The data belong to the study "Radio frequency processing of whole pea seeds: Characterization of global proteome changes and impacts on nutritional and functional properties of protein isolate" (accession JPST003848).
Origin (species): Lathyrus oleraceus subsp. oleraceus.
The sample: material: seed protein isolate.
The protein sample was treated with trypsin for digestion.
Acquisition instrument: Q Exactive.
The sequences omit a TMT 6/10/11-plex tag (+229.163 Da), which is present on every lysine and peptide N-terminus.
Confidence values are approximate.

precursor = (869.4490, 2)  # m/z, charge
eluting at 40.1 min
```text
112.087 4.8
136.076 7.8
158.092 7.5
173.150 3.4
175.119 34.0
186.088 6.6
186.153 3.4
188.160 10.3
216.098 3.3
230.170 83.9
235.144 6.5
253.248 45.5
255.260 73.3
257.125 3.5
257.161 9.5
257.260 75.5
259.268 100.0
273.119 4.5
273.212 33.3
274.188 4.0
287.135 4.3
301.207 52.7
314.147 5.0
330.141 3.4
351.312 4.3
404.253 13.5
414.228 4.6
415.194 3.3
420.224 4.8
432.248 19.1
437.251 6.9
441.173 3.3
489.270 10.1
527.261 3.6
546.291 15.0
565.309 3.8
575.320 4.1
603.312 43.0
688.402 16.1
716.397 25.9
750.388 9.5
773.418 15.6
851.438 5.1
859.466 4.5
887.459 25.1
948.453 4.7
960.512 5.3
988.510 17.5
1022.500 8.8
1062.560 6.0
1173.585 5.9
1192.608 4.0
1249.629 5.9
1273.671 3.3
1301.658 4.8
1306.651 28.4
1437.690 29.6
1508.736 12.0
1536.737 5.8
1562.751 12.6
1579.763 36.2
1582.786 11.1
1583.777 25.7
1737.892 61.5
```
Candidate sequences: {"AMGGGIGNTGQQYVR": "99%"}
Chemical formula: C70[13C]4H121N22[15N]O23S
Error: +0.2 ppm
Matched intensity: 60%
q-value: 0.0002
Fragment ions: imm R-NH3 at 112.087, imm Y at 136.076, y1-NH3 at 158.092, y1 at 175.119, internal GQ at 186.088, internal NT at 216.098, cleaved tag at 230.170, internal QQ at 257.125, y2-NH3 at 257.161, internal GNT at 273.119, a1 at 273.212, y2 at 274.188, internal TGQ at 287.135, b1 at 301.207, internal GQQ at 314.147, internal GNTG at 330.141, a2 at 404.253, internal TGQQ at 415.194, y3-NH3 at 420.224, b2 at 432.248, y3 at 437.251, b3 at 489.270, b4 at 546.291, y4 at 565.309, a5 at 575.320, b5 at 603.312, a6 at 688.402, b6 at 716.397, y6 at 750.388, b7 at 773.418, y7 at 851.438, a8 at 859.466, b8 at 887.459, y8-NH3 at 948.453, a9 at 960.512, b9 at 988.510, y9 at 1022.500, b11 at 1173.585, y11 at 1192.608, y12 at 1249.629, b12 at 1301.658, y13 at 1306.651, y14 at 1437.690, precursor at 1737.892